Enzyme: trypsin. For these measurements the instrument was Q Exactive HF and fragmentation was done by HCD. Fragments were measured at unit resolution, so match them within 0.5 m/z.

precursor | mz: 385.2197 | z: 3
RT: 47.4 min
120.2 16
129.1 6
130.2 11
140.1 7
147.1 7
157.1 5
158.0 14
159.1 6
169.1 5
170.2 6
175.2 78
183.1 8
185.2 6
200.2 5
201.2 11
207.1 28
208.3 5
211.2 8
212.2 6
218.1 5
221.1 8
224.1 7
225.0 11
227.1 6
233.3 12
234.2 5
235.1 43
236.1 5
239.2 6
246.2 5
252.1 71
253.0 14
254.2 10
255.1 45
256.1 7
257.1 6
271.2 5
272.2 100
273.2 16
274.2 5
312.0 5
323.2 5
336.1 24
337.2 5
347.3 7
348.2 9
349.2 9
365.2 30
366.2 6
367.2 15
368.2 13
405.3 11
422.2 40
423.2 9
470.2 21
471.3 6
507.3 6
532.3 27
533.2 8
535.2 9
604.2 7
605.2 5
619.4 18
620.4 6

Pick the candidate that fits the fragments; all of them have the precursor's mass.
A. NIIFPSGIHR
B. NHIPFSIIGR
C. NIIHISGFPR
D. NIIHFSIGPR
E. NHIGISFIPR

Option E.

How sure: firm, 99%
Fragment annotation:
272.2,y2
175.2,y1
252.1,b2
255.1,y2-NH3
235.1,b2-NH3
422.2,b4
365.2,b3
532.3,y4
619.4,y5
120.2,F immonium
367.2,y3-H2O or y6(2+)
158.0,y1-NH3
348.2,b3-NH3
423.2,b4 13C
535.2,b5
533.2,y4 13C
224.1,a2
620.4,y5 13C
366.2,b3 13C
157.1,y1-H2O